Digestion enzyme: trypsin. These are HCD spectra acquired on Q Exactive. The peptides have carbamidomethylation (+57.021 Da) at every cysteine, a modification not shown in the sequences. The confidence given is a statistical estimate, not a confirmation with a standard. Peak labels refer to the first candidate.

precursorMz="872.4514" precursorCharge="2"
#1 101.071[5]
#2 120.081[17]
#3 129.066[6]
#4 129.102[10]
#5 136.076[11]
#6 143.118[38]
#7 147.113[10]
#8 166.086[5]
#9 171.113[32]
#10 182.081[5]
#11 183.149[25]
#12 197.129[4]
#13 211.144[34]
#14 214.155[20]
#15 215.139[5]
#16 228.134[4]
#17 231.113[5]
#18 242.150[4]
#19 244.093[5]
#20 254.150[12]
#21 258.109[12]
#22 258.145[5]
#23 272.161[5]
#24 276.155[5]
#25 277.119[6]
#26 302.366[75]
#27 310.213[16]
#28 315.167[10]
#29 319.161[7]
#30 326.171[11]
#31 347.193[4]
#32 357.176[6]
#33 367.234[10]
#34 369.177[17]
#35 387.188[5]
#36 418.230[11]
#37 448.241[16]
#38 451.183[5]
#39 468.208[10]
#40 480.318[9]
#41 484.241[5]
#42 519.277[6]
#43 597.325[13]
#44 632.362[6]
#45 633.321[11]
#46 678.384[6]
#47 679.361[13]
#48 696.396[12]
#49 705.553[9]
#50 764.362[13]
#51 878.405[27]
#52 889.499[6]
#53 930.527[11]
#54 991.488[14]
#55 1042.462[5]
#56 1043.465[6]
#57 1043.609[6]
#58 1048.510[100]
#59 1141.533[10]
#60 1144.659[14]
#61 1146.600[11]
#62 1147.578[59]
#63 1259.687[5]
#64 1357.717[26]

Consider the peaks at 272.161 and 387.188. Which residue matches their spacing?
The spacing comes out at 115.027. That corresponds to aspartate (D), residue mass 115.027.

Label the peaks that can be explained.
147.113: y1
276.155: y2
347.193: y3
448.241: y4
633.321: y6
764.362: y7
878.405: y8
991.488: y9
1048.510: y10
1147.578: y11
1357.717: y13
679.361: y13^2
171.113: b2
272.161: b3
387.188: b4
484.241: b5
597.325: b6
696.396: b7
129.102: y1-18
258.145: y2-18
254.150: b3-18
369.177: b4-18
678.384: b7-18
143.118: a2
183.149: int PI-28
197.129: int LT-18
211.144: int PI
215.139: int LT
228.134: int LN
310.213: int PIV
326.171: int DPI
367.234: int PIVG
480.318: int PIVGL
101.071: Q immonium

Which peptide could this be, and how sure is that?
GLTDPIVGLNMGQTAEK (99%)

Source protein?
Acetyl-CoA C-acetyltransferase (JBJ86_02875, A0AAN5PHP2), residues 173 to 189; number of other genes with the same peptide: 4.

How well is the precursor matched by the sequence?
We calculate m/z 872.4509, so the error is +0.6 ppm.

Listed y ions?
y1, y2, y3, y4, y6, y7, y8, y9, y10, y11 and y13.